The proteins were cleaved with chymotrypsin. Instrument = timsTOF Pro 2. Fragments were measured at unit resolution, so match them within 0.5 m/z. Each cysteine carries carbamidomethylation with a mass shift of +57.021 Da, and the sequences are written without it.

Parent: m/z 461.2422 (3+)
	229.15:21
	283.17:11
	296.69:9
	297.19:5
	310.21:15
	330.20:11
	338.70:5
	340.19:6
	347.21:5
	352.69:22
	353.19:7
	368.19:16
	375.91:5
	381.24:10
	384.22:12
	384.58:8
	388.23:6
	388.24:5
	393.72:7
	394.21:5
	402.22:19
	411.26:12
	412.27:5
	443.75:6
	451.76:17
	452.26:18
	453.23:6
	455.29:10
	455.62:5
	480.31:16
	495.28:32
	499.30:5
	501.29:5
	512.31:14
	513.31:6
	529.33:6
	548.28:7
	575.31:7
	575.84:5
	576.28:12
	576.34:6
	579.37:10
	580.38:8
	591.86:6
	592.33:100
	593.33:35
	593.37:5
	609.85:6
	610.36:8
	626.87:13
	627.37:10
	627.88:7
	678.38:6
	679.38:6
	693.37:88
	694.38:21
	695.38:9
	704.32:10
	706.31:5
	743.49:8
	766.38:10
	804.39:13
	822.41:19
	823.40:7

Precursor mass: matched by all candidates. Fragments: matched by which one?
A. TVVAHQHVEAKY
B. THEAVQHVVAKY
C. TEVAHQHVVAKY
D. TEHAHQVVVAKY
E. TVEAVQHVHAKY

Select D (TEHAHQVVVAKY).

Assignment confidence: 99%
Annotation: 310.21 is y2, 381.24 is y3, 480.31 is y4, 579.37 is y5, 678.38 is y6, 384.58 is y10³⁺, 368.19 is b3, 576.28 is b5, 704.32 is b6, 352.69 is b6²⁺, 402.22 is b7²⁺, 451.76 is b8²⁺, 501.29 is b9²⁺, 411.26 is a4, 455.29 is precursor-H2O³⁺